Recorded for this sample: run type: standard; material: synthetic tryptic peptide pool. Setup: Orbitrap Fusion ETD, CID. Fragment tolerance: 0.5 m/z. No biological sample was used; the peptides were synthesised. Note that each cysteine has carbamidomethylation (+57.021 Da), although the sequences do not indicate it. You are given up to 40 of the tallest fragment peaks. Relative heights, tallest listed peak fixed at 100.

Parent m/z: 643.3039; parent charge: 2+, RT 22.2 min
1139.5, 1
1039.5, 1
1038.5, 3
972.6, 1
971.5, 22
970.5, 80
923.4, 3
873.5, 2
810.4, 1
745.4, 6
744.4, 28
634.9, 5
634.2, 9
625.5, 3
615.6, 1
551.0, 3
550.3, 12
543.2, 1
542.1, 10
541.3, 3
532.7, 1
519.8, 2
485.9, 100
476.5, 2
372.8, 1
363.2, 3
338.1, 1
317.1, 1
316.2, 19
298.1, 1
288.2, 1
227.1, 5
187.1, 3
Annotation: 187.1 (b2), 288.2 (a3), 298.1 (b3-H2O), 316.2 (b3), 363.2 (y3), 476.5 (y4), 485.9 (y9^2), 541.3 (y10-H2O^2), 542.1 (b5), 543.2 (b5 13C), 550.3 (y10^2), 634.2 (parent-H2O^2), 744.4 (y7), 745.4 (y7 13C), 810.4 (b8), 923.4 (b9), 970.5 (y9), 971.5 (y9 13C), 1139.5 (b11)
Possible identities:
1. DAEPEPGNLSEK 99%
Chemical formula: C53H84N14O23; Calculated mass: 1284.5834 Da; Mass error: +7.7 ppm; Explained intensity: 91%; Backbone bonds with an ion: 6 of 11; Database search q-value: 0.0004; Precursor neutral mass: 1284.593 Da; Termini: one end was not made by the enzyme